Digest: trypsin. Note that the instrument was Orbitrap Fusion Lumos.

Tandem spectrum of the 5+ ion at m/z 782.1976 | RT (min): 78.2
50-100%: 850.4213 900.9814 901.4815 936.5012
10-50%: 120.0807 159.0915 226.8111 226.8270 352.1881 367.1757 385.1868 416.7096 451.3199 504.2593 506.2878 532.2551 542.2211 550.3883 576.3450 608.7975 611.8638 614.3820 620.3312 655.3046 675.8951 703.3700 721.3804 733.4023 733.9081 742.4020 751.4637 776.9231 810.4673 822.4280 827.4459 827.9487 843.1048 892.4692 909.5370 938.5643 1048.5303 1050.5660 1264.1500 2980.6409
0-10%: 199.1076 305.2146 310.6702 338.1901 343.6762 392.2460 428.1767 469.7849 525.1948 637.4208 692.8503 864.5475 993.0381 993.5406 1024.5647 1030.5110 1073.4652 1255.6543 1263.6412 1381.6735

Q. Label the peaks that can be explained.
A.
- 120.0807: immonium F
- 159.0915: immonium W
- 199.1076: internal PT
- 305.2146: cleaved tag
- 367.1757: internal PTW-H2O
- 385.1868: internal PTW
- 392.2460: b1
- 428.1767: internal PDSQ
- 451.3199: y1
- 469.7849: y5(2+)
- 506.2878: b2
- 532.2551: internal PTWF
- 542.2211: internal PDSQN
- 576.3450: y7(2+)
- 611.8638: y8(2+)
- 614.3820: y2
- 620.3312: b3
- 655.3046: internal PDSQNL
- 675.8951: y9(2+)
- 703.3700: b4-H2O
- 721.3804: b4
- 733.4023: y10(2+)
- 733.9081: y10(2+)+i
- 776.9231: y11(2+)
- 822.4280: a5
- 827.4459: y12(2+)
- 827.9487: y12(2+)+i
- 850.4213: b5
- 892.4692: y13-NH3(2+)
- 900.9814: y13(2+)
- 901.4815: y13(2+)+i
- 936.5012: y14(2+)
- 938.5643: y5
- 993.0381: y15(2+)
- 993.5406: y15(2+)+i
- 1030.5110: b7-H2O
- 1048.5303: b7
- 1263.6412: y20(2+)
- 1264.1500: y20(2+)+i
- 1381.6735: b9

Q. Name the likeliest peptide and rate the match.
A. (+304.21)-SNNTEPTWFPDSQNLAFTSDQAGRPQVYK(+304.21) (very high)

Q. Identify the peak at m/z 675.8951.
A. The m/z 675.8951 peak is y9(2+), meaning the last 9 residues (QAGRPQVYK), charge 2+.

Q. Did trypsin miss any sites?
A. Zero missed sites.

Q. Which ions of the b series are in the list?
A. b1, b2, b3, b4, b5, b7 and b9.

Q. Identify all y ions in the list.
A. y1, y2, y5, y7, y8, y9, y10, y11, y12, y13, y14, y15 and y20.